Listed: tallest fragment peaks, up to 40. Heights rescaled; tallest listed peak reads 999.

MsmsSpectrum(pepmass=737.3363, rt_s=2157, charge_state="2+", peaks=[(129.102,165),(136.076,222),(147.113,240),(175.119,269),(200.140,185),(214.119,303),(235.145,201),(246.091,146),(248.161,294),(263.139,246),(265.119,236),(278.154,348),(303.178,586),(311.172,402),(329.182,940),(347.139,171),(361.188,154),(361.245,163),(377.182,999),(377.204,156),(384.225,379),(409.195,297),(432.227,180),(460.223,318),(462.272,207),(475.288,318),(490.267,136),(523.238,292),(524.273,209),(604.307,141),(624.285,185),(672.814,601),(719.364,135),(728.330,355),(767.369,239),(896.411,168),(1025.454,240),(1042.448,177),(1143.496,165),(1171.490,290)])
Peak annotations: immonium Y = 136.076 | y1 = 175.119 | a2 = 265.119 | y2 = 303.178 | y5 = 604.307 | y10++ = 672.814 | precursor-H2O++ = 728.330 | y6 = 767.369 | y7 = 896.411 | y8 = 1025.454 | b8 = 1042.448 | a9 = 1143.496 | b9 = 1171.490
Best hit: EYREEYTAEQR
Posterior probability: 0.99
Modified residues: none
Monoisotopic mass: 1472.6532 Da
Error: +3.3 ppm
Share of listed intensity explained: 32%
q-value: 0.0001
Organism: Fusobacterium nucleatum
Stretches of unproven order: Y2-R3, T7-A8

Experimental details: Sample: Fusobacterium nucleatum subsp. nucleatum ATCC 23726. Experimental condition: strain: ATCC 23726; material: cells; genome: NZ_CP028109.1. Proteolysis: trypsin. Which instrument and fragmentation? Orbitrap Fusion and HCD.